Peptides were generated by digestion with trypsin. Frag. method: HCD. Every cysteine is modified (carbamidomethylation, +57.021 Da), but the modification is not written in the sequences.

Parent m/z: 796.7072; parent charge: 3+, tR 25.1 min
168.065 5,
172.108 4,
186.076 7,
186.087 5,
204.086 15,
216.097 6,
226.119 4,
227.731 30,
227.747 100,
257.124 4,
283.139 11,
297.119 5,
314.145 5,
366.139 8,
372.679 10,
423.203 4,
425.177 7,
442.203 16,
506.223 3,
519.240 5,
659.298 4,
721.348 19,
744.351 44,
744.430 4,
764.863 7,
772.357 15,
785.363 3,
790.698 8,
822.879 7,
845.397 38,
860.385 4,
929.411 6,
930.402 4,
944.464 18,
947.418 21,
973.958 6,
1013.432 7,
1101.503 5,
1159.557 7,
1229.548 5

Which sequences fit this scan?
  QGAGQPSSFSPGQSQVTPQDQEK: 99%

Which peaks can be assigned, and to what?
519.240,y4
744.351,y6 +PQ
372.679,y6++
845.397,y7 +T
423.203,y7++
944.464,y8 +V
1159.557,y10 +SQ
721.348,y13++ +PGQ
764.863,y14++ +S
973.958,y18++
186.087,b2 +QG
257.124,b3 +A
314.145,b4 +G
442.203,b5 +Q
860.385,b9
947.418,b10 +S
1229.548,b13 +PGQ
297.119,b4-NH3
425.177,b5-NH3
929.411,b10-H2O
790.698,p-H2O+++
216.097,QS internal
226.119,QP internal
283.139,GQP internal
506.223,PSSFS internal

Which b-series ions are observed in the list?
b2, b3, b4, b5, b9, b10 and b13.

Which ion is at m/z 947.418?
Identity of m/z 947.418: b10 - the first 10 residues (QGAGQPSSFS), charge 1+.